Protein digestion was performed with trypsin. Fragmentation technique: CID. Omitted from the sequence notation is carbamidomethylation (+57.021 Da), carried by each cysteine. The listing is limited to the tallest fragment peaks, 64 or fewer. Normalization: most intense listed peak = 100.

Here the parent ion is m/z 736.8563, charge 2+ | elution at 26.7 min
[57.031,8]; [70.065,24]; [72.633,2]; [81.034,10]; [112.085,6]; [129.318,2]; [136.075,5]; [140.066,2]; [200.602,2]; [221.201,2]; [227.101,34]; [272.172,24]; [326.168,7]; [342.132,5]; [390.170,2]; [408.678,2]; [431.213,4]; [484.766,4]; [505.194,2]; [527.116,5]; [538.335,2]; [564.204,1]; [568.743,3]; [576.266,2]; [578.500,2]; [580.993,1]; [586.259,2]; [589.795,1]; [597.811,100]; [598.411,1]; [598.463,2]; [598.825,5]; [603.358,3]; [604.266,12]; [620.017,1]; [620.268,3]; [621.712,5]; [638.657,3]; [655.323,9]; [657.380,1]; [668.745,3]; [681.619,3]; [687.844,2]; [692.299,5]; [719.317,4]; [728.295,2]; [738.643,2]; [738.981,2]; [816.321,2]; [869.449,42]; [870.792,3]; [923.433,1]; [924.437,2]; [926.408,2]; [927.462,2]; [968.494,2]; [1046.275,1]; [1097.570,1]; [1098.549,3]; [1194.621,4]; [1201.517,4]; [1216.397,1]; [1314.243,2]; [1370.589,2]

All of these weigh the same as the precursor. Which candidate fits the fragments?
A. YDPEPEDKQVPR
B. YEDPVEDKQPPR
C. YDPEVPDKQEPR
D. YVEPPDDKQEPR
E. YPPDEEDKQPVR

YDPEVPDKQEPR, listed as C. Ion matches (b and y): 8 for A, 7 for B, 11 for C, 4 for D and 1 for E.

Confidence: 99%
Peak labels:
272.172 y2
657.380 y5
869.449 y7
484.766 y8 2+
1097.570 y9
1194.621 y10
597.811 y10 2+
655.323 y11 2+
505.194 b4
604.266 b5
1201.517 b10
586.259 b5-H2O
926.408 b8-H2O
576.266 a5
227.101 internal PE
342.132 internal DPE
70.065 P immonium
136.075 Y immonium